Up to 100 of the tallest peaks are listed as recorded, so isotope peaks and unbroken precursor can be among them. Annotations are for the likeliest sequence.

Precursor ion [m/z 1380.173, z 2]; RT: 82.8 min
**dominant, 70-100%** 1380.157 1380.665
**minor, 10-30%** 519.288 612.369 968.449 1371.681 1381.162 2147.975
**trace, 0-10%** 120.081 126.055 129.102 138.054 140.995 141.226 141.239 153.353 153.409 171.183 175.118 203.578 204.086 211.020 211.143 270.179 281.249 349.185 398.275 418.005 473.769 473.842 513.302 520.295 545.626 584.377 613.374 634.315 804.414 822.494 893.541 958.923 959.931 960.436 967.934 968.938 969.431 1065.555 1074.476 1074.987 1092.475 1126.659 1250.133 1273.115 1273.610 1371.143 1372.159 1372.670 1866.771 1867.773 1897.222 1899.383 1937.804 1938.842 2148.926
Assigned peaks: 175.118 = y(1), 349.185 = y(3), 519.288 = y(5), 634.315 = y(6), 804.414 = y(8), 1866.771 = y(17), 1937.804 = y(18), 2147.975 = y(20), 1074.476 = y(20)^2, 1273.115 = y(24)^2, 513.302 = b(5), 612.369 = b(6), 822.494 = b(8), 893.541 = b(9), 960.436 = y(18)-H2O^2, 584.377 = a(6), 1371.143 = precursor-H2O^2, 1371.681 = precursor-NH3^2, 211.143 = int PL, 270.179 = int GLV, 398.275 = int KGLV, 520.295 = y(5) isotope, 613.374 = b(6) isotope, 1074.987 = y(20)^2 isotope, 1273.610 = y(24)^2 isotope, 1867.773 = y(17) isotope
Peptide candidates:
  VDKGLVPLAGSNNESWC(cam)QGLDGLSSR [fairly confident]
Matched intensity: 33% | Bond coverage: 10 of 25 | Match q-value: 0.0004 | Precursor neutral mass: 2758.331 Da

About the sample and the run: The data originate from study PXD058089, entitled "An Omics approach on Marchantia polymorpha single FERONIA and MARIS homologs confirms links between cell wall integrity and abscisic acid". The sample originates from Marchantia polymorpha. Experimental condition: run type: fraction series; material: thallus with rhizoids; pooled conditions: Tak-1, Tak-2, Mpfer-1, Mpmri-1; extract: strong cation exchange fractionation; fraction: SCX fraction 8. The proteins were cleaved with trypsin. Recorded with HCD fragmentation (instrument: Q Exactive Plus).